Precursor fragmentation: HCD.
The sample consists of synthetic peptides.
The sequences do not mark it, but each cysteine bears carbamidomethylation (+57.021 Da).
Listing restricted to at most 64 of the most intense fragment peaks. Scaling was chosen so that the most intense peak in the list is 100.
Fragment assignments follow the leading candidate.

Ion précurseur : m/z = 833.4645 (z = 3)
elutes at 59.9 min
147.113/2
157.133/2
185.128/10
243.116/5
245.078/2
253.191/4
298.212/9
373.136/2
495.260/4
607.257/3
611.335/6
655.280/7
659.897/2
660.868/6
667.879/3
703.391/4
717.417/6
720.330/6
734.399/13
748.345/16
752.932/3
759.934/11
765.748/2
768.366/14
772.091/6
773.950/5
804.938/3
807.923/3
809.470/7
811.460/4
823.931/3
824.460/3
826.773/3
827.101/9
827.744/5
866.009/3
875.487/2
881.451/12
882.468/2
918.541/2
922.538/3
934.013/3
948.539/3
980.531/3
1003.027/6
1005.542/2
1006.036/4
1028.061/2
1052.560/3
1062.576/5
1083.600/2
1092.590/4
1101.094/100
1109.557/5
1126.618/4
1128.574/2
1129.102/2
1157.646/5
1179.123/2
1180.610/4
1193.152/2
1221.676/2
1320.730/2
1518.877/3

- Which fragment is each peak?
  {"y1 +K": 147.113, "y4 +GYQ": 495.260, "y5 +C": 655.280, "y6 +I": 768.366, "y7 +I": 881.451, "y8 +V": 980.531, "y9 +E": 1109.557, "y10 +A": 1180.610, "y17++": 1003.027, "y18++ +V": 1052.560, "y19++ +P": 1101.094, "y19+++": 734.399, "y20++ +I": 1157.646, "y20+++": 772.091, "y21++ +A": 1193.152, "b2 +LA": 185.128, "b3 +I": 298.212, "b12++": 659.897, "b14 +AE": 1518.877, "b14++": 759.934, "b15++ +V": 809.470, "b16++ +I": 866.009, "b17++ +I": 922.538, "y19-NH3++": 1092.590, "a2": 157.133}

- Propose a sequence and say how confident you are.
  LAIPVFLTLHNVAEVIICGYQK
Est. probability: 99%